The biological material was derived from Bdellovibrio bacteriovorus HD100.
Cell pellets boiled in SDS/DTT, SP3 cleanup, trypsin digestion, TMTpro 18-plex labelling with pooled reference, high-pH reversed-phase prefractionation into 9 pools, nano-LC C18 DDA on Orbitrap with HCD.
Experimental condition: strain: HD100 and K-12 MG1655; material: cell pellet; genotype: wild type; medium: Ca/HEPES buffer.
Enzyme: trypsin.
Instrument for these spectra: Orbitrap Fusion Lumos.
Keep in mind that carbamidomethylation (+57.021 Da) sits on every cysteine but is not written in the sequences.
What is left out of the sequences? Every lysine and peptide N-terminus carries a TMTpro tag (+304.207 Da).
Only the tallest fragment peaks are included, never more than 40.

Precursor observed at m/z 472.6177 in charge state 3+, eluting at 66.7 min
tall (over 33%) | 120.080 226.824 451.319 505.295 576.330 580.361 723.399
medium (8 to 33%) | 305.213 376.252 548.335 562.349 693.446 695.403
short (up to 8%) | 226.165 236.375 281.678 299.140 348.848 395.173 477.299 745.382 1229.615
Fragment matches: 120.08 [imm F] | 226.17 [y1^2+] | 281.68 [y2-H2O^2+] | 305.21 [tag ion] | 376.25 [b1] | 451.32 [y1] | 477.30 [a2] | 505.30 [b2] | 548.34 [a3] | 562.35 [y2-H2O] | 576.33 [b3] | 580.36 [y2] | 693.45 [y3] | 695.40 [a4] | 723.40 [b4]
Possible identities:
1) AEAFLEK (confidence 0.98)
Elemental formula: C53[13C]14H108N10[15N]4O18; Calculated monoisotopic mass: 1414.8317 Da; Precursor error: -0.3 ppm; Explained intensity: 77%; Cleavages seen: 6 of 6; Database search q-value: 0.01; From protein: Uncharacterized protein (Bd2846, Q6MJD3); Protein positions: 194-200; Organism: Bdellovibrio bacteriovorus; Measured neutral mass: 1414.831 Da